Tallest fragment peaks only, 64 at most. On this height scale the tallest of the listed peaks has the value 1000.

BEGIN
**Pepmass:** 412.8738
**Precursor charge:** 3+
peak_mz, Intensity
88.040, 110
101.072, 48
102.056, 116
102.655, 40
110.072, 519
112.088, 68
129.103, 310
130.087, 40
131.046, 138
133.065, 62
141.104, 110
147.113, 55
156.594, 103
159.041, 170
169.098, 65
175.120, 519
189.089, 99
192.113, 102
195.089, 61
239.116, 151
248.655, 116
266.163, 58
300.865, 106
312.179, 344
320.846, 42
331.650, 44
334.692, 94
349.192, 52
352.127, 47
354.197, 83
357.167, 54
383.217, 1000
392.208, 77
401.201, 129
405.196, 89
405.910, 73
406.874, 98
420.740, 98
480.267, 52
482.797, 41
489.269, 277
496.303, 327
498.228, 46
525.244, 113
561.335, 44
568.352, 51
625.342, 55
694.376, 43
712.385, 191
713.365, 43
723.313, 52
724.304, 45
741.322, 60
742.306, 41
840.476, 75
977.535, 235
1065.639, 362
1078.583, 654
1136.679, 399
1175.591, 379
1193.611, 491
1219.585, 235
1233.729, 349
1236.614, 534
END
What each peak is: 175.120 is y1, 312.179 is y2, 156.594 is y2^2, 383.217 is y3, 192.113 is y3^2, 496.303 is y4, 248.655 is y4^2, 625.342 is y5, 712.385 is y6, 840.476 is y7, 420.740 is y7^2, 977.535 is y8, 489.269 is y8^2, 1078.583 is y9, 159.041 is b1, 525.244 is b4, 741.322 is b6, 694.376 is y6-H2O, 480.267 is y8-H2O^2, 723.313 is b6-H2O, 724.304 is b6-NH3, 131.046 is a1, 406.874 is prec-H2O^3, 1236.614 is prec, 239.116 is TH internal, 266.163 is HK internal, 88.040 is Imm-D, 102.056 is Imm-E, 110.072 is Imm-H, 112.088 is Imm-R-NH3
Top candidate: [Carbamyl]-DTHKSEIAHR, 0.85
Calculated mass: 1235.6007 Da; Mass error: -0.9 ppm; Intensity explained: 60%; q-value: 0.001; Source protein: Albumin (ALB, P02769); Location: 25-34; Protein's organism: Bos taurus

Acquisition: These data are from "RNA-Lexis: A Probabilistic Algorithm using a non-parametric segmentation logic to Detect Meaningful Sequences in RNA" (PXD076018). Sampled organism(s): Homo sapiens. Protease used: trypsin. Which instrument? Orbitrap Exploris 480. Where isotope peaks gave a fragment's charge, it was converted to its singly charged m/z.